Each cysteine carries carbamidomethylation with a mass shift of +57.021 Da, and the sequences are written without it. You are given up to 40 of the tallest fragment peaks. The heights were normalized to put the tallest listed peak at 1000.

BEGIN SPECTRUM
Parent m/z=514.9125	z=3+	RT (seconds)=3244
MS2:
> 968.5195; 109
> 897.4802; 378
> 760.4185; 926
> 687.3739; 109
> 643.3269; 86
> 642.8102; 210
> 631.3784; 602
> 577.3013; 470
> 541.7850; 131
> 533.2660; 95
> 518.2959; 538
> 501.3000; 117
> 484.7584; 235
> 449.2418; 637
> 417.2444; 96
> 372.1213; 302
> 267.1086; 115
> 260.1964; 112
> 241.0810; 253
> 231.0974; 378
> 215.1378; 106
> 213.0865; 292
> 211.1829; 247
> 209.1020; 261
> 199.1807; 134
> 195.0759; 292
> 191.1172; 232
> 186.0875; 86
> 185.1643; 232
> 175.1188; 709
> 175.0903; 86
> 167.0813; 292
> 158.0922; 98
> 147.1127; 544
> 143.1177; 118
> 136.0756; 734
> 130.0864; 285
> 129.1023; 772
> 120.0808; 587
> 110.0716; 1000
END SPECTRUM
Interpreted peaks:
y_1 +R	175.1188
y_3 +LE	417.2444
y_4 +T	518.2959
y_5 +I	631.3784
y_6 +E	760.4185
y_7 +H	897.4802
y_7^2	449.2418
y_8 +A	968.5195
y_8^2	484.7584
y_9^2 +N	541.7850
y_10^2 +A	577.3013
y_1-17	158.0922
y_9-17^2	533.2660
b_2-18	241.0810
b_3-18	372.1213
a_2	231.0974
internal AN	186.0875
internal AH	209.1020
internal IT	215.1378
internal HE	267.1086
immonium H	110.0716
Match: EEMANAHEITLER (confidence 0.99)
Formula: C63H103N19O24S
Precursor mass error: +0.8 ppm
Explained intensity: 58%
Cleavages seen: 9 of 12
Observed mass: 1541.716 Da

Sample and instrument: Protein digestion was performed with trypsin. The data come from Q Exactive HF.